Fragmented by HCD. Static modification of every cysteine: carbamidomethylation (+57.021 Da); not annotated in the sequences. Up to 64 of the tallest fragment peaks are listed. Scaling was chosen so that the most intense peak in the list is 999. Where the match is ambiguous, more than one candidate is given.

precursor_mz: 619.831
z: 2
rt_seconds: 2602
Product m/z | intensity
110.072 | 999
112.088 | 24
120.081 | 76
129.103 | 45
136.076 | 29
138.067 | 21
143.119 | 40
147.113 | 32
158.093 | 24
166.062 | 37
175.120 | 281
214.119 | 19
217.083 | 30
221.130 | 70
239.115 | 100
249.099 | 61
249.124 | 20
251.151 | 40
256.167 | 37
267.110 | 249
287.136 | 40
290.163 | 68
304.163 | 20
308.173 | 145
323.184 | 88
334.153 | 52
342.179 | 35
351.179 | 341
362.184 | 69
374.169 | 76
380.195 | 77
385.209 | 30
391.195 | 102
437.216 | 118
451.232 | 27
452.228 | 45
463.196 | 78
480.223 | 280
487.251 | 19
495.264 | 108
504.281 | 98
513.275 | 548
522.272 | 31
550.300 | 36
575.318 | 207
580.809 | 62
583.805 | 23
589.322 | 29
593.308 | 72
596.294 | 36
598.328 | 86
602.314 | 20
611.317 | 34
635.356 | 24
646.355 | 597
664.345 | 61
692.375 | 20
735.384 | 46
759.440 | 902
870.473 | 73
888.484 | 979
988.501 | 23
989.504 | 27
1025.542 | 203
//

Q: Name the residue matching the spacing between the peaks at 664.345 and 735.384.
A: The difference is 71.039, which corresponds to alanine (A), residue mass 71.037.

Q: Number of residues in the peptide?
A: Residues: 11.

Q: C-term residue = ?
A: R, arginine.

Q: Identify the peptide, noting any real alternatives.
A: [Carbamyl]-GIHELAAISER - 99%

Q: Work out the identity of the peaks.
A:
m/z 110.07: imm H
m/z 888.48: y8
m/z 759.44: y7
m/z 646.36: y6
m/z 513.28: y9 2+
m/z 351.18: b3
m/z 175.12: y1
m/z 480.22: b4
m/z 267.11: int. HE
m/z 575.32: y5
m/z 1025.54: y9
m/z 391.20: y3
m/z 239.12: int. HE-CO
m/z 504.28: y4
m/z 323.18: a3
m/z 380.20: int. IHE
m/z 374.17: y3-NH3
m/z 870.47: y8-H2O
m/z 593.31: b5
m/z 362.18: int. IHE-H2O
m/z 664.35: b6
m/z 249.10: int. HE-H2O
m/z 735.38: b7
m/z 452.23: a4
m/z 251.15: int. IH
m/z 287.14: y2-NH3
m/z 256.17: int. LAA
m/z 611.32: precursor-NH3 2+
m/z 385.21: int. ELAA
m/z 217.08: int. SE
m/z 451.23: int. HELA
m/z 112.09: imm R-NH3
m/z 158.09: y1-NH3
m/z 304.16: y2
m/z 487.25: y4-NH3
m/z 214.12: b2

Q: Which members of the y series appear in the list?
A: y1, y2, y3, y4, y5, y6, y7, y8 and y9.